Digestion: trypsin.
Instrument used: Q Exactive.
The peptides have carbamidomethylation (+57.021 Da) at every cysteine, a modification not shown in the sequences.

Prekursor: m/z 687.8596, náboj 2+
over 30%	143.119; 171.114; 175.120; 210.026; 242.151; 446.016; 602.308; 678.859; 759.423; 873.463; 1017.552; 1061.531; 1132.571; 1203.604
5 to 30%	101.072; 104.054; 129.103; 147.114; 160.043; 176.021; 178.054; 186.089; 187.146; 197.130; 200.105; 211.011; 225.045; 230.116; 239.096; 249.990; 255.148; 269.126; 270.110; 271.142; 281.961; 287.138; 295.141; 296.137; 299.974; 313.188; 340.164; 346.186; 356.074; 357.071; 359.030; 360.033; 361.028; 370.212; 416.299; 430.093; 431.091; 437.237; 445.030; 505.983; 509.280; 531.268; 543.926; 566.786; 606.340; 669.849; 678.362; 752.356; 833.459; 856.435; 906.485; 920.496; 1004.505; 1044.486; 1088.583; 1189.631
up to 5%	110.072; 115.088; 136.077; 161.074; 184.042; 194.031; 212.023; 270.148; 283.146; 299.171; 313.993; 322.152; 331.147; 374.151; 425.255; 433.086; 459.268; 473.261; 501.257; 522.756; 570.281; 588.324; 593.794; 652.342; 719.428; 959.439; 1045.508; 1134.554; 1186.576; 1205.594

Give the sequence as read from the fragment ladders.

A precursor at m/z 687.8596 with charge 2+ means a neutral mass of 1373.705 Da.

Reading from the C-terminal end, the y series starts at water plus a proton (19.018):
y1 175.120: +156.102 = R
y3 346.186: +171.066 = a gap that could be G + N
y4 459.268: +113.082 = L/I
y5 606.340: +147.072 = F
y6 719.428: +113.088 = L/I
y7 833.459: +114.031 = N
y8 920.496: +87.037 = S
y9 1017.552: +97.056 = P
y10 1088.583: +71.031 = A
y11 1189.631: +101.048 = T
What is left from the last y ion to MH+: 185.08 = a gap that could be A + N, or G + Q

b ions, from the N-terminus, starting at a proton (1.007):
b2 186.089: +185.082 = a gap that could be A + N, or G + Q
b3 287.138: +101.049 = T

Reading, N- to C-terminus: {185.082}TAPSNLFL{171.066}R (unresolved stretches are given as masses). L = Leu or Ile.

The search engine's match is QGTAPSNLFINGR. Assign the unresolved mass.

The gap of 185.082 is QG, calculated 185.080.
The gap of 171.066 is NG, calculated 171.064.
Total: 1373.705 Da calculated, 1373.705 Da from the precursor.

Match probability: 99%
Interpreted peaks:
a(1)+ 101.072
y(1)+ 175.120
b(2)+ 186.089
int(GTA) 230.116
b(3)-H2O+ 269.126
b(3)-NH3+ 270.110
int(TAP) 270.148
b(3)+ 287.138
b(4)-H2O+ 340.164
y(3)+ 346.186
y(4)+ 459.268
y(9)++ 509.280
y(5)+ 606.340
precursor-H2O++ 678.859
y(6)+ 719.428
b(8)-NH3+ 752.356
y(7)+ 833.459
y(8)+ 920.496
y(9)+ 1017.552
y(10)+ 1088.583
y(11)+ 1189.631
Probable co-eluting peptide: AVAAGMNPMDLKR (2+, m/z 687.35): b(2)+ 171.114, b(3)+ 242.151, b(4)+ 313.188, b(5)+ 370.212, y(3)+ 416.299, y(6)+ 759.423, y(7)+ 873.463, y(8)+ 1004.505, y(9)+ 1061.531, y(10)+ 1132.571, y(11)+ 1203.604